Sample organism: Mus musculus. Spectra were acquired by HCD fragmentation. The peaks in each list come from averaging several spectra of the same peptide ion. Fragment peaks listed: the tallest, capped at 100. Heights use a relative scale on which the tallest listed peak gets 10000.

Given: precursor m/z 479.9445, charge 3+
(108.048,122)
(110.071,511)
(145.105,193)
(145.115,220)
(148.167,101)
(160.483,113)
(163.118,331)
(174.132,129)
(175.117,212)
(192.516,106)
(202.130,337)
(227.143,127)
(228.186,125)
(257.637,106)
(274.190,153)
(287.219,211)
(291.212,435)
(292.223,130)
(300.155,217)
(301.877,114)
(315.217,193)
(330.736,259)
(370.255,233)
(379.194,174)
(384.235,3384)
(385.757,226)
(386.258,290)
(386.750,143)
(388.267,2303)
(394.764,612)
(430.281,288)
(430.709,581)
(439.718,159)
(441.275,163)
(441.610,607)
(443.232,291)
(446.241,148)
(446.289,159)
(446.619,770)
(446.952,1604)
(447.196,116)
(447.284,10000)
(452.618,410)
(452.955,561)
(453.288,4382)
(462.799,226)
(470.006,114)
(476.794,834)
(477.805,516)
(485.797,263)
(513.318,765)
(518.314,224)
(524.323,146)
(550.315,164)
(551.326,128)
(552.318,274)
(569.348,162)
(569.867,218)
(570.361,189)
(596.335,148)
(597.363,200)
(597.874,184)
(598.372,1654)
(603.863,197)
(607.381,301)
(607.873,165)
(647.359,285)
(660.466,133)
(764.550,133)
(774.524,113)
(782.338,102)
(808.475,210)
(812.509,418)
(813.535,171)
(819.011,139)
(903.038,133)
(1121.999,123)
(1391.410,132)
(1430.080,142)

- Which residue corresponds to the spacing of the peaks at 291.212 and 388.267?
  Delta = 97.055; match: proline (P) (residue mass 97.053).

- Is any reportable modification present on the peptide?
  Yes, list an iTRAQ 4-plex tag on the N-terminus, phosphorylation on S3, an iTRAQ 4-plex tag on K7 and an iTRAQ 4-plex tag on K9.

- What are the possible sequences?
  (itraq4)-GLS(ph)PAQK(itraq4)PK(itraq4) - 0.99

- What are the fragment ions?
  a1 174.132
b1 202.130
y1-NH3 274.190
a2 287.219
y1 291.212
b2 315.217
y3(2+) 330.736
y2-H2O 370.255
b3-H3PO4 384.235
y4-NH3(2+) 386.258
y2 388.267
y4(2+) 394.764
y5(2+) 430.281
prec-H3PO4(3+) 447.284
b7-H3PO4(2+) 476.794
y7-H3PO4(2+) 513.318
b5-H3PO4 552.318
int PAQK(itraq4) 569.348
y8-H3PO4(2+) 569.867
y8-H3PO4(2+) M+1 570.361
y3 660.466

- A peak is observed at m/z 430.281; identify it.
  Peak at m/z 430.281, assigned y5(2+): the last 5 residues (AQKPK), charge 2+.

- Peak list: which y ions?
  y1, y2, y3, y4 and y5.

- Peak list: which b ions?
  b1 and b2.